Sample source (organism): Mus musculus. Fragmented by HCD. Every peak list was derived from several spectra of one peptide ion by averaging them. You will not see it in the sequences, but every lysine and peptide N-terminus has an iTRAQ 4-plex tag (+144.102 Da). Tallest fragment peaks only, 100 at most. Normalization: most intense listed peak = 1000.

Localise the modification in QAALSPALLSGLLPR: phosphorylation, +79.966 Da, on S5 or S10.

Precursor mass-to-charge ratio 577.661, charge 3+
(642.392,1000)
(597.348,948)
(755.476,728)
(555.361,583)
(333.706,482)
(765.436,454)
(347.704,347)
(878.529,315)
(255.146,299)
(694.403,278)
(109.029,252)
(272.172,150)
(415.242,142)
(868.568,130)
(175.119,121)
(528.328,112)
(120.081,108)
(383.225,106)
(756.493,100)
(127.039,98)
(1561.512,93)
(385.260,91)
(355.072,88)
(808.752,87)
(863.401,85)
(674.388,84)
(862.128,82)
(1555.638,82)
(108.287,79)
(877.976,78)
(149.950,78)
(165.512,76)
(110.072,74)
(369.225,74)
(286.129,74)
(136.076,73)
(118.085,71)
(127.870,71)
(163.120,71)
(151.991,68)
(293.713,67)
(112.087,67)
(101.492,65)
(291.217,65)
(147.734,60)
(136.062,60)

With the modification at S5, the peptide reads QAALS[Phospho]PALLSGLLPR. y6+ at 642.392, y7+ at 755.476 and y8+ at 868.568 can be explained by S5 but not by S10.

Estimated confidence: 98%
Fragment assignments:
immonium R-NH3 112.087
y1+ 175.119
y2-NH3+ 255.146
y2+ 272.172
y3+ 385.260
b3+ 415.242
b4+ 528.328
y5+ 555.361
b5-H3PO4+ 597.348
y6+ 642.392
y7+ 755.476
b7-H3PO4+ 765.436
y8+ 868.568
b8-H3PO4+ 878.529